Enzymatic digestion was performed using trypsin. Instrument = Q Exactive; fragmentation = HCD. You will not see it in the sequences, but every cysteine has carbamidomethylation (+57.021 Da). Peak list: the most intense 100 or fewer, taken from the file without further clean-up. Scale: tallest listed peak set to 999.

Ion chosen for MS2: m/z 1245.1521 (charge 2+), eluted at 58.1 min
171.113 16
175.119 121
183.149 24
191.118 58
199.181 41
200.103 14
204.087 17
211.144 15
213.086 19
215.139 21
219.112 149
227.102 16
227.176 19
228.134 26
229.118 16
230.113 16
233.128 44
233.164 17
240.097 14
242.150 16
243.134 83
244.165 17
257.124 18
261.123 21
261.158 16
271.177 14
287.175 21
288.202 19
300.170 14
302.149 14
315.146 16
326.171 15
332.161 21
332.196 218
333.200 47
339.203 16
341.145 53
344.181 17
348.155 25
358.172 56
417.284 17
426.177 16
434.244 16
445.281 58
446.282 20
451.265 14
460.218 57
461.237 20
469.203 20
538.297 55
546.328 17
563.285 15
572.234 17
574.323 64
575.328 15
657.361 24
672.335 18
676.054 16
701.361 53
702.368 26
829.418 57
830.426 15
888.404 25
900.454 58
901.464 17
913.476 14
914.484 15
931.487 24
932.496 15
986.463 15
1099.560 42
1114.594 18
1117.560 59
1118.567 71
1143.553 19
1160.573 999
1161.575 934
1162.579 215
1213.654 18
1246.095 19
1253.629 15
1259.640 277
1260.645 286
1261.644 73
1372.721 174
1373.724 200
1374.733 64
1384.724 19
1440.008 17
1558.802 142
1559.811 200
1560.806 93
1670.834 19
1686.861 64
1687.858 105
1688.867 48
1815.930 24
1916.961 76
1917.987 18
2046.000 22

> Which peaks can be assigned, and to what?
y1 175.119
y2 288.202
y3 451.265
y4 538.297
y5 701.361
y6 829.418
y7 900.454
y9 1160.573
y10 1259.640
y11 1372.721
y12 1558.802
y13 1686.861
b2 219.112
b3 332.196
b4 445.281
b5 574.323
b8 931.487
b9 1117.560
y2-NH3 271.177
y9-NH3 1143.553
b6-H2O 657.361
b8-H2O 913.476
b9-H2O 1099.560
a2 191.118
a4 417.284
a5 546.328
int IL-CO 199.181
int AQ 200.103
int LE-CO 215.139
int IL 227.176
int TQ 230.113
int PY-CO 233.128
int FI-CO 233.164
int LE 243.134
int QQ 257.124
int PY 261.123
int FI 261.158
int WL 300.170
int QW 315.146
int LET-H2O 326.171
int PYA 332.161
int LET 344.181
int TQQ 358.172
int PYAQ 460.218
b3 M+1 333.200
b4 M+1 446.282
b5 M+1 575.328
y5 M+1 702.368
y6 M+1 830.426
y7 M+1 901.464
b8-H2O M+1 914.484
b8 M+1 932.496
b9 M+1 1118.567
y9 M+1 1161.575
y9 M+2 1162.579
y10 M+1 1260.645
y10 M+2 1261.644
y11 M+1 1373.724
y11 M+2 1374.733
y12 M+1 1559.811
y12 M+2 1560.806
y13 M+1 1687.858
y13 M+2 1688.867

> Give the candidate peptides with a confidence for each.
AFILETQQWLVPYAQYSYLR
Confidence: confident